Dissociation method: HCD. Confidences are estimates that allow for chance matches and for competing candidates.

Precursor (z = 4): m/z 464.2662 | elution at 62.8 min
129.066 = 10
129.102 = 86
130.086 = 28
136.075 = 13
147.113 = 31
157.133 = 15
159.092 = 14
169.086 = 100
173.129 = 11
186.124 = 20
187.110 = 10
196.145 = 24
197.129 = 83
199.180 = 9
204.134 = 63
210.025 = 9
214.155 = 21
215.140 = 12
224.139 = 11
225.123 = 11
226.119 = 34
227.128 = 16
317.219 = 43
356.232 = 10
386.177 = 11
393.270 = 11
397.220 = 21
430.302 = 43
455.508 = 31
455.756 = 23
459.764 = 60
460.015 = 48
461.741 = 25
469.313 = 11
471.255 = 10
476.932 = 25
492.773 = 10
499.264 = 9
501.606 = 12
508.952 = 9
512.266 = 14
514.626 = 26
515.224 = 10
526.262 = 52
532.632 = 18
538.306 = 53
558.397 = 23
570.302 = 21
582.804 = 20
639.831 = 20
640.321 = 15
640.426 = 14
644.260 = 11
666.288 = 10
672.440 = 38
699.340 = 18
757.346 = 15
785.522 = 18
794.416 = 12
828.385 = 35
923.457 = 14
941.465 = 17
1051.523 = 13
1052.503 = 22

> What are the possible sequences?
QLAIRNDEELNKLLGK
How sure: 99%

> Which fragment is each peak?
  147.113 y1
  204.134 y2
  317.219 y3
  430.302 y4
  558.397 y5
  672.440 y6
  785.522 y7
  393.270 y7++
  476.932 y12+++
  514.626 y13+++
  538.306 y14+++
  129.102 y1-H2O
  130.086 y1-NH3
  186.124 y2-H2O
  187.110 y2-NH3
  224.139 b2-H2O
  225.123 b2-NH3
  794.416 b7-NH3
  397.220 b7-H2O++
  923.457 b8-NH3
  461.741 b8-H2O++
  1051.523 b9-H2O
  1052.503 b9-NH3
  526.262 b9-H2O++
  582.804 b10-H2O++
  639.831 b11-H2O++
  640.321 b11-NH3++
  214.155 a2
  459.764 precursor-H2O++++
  460.015 precursor-NH3++++
  356.232 internal LNK
  386.177 internal RND
  469.313 internal LNKL
  499.264 internal IRND
  515.224 internal RNDE

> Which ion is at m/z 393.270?
It is y7++ at m/z 393.270: the last 7 residues (LNKLLGK), charge 2+.

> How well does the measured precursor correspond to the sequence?
Computed m/z 464.2665, giving -0.7 ppm error.

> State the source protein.
Histone H2A type 1-D (H2AC7, P20671), residues 85 to 100; it is shared, with other genes numbering 6.

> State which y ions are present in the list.
y1, y2, y3, y4, y5, y6, y7, y12, y13 and y14.